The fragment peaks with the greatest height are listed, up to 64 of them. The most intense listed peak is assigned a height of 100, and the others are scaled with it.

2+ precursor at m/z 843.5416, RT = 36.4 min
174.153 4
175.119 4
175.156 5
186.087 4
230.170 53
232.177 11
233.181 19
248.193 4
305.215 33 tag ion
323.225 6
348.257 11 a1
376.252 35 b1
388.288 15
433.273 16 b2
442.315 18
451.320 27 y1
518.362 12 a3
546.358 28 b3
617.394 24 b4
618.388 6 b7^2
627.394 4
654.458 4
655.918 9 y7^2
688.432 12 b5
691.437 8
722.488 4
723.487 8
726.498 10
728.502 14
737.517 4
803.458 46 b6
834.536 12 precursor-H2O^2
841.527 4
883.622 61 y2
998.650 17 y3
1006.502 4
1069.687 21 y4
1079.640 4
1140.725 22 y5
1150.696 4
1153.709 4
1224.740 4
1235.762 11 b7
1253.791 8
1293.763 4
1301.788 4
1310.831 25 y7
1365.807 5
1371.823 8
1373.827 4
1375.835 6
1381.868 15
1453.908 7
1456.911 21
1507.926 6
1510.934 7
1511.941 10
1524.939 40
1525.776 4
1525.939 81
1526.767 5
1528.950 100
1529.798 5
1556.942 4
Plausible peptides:
1) (tmtpro)-AGLAADK(tmtpro)K(tmtpro) (0.99)
Elemental formula: C57[13C]21H135N13[15N]6O20
Calculated monoisotopic mass: 1685.0657 Da
Precursor mass error: +1.7 ppm
Bonds covered: 7 of 7
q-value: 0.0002
Protein: Cytoskeleton-associated protein 5 (CKAP5, Q14008)
Taxon: Homo sapiens
Neutral mass: 1685.069 Da
Order not fixed by the main ion series: none

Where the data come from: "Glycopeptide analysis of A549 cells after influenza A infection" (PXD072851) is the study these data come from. Conditions of this sample: organism: Homo sapiens; influenza A virus; strain: A549; material: cells; fraction: F14. Protease used: trypsin. Fragmentation method: HCD.